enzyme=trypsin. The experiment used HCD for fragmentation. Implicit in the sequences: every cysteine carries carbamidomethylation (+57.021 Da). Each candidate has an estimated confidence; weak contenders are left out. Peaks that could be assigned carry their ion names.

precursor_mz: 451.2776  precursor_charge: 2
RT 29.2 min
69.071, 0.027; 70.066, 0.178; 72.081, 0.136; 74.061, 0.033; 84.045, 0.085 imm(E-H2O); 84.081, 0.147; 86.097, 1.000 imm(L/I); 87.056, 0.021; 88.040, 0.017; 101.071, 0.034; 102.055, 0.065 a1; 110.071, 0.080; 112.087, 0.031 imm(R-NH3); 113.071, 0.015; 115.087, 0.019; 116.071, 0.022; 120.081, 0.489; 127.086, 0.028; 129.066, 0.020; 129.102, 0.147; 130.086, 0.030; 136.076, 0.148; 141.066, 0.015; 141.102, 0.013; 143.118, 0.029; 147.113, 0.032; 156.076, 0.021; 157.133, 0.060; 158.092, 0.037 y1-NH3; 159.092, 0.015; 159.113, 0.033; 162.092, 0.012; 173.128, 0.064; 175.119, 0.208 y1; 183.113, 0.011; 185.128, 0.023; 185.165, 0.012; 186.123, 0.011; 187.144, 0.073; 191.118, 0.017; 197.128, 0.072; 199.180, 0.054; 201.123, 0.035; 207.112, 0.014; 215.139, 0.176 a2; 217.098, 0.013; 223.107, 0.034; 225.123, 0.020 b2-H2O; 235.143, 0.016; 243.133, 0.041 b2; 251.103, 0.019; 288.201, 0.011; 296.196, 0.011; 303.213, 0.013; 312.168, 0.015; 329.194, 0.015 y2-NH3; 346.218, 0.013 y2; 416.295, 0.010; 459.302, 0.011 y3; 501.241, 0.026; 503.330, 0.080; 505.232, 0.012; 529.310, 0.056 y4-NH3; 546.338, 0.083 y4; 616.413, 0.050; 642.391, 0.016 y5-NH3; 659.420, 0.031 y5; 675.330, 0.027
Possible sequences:
- ELISLK(carb)R - fair, 75%
Measured neutral mass: 900.541 Da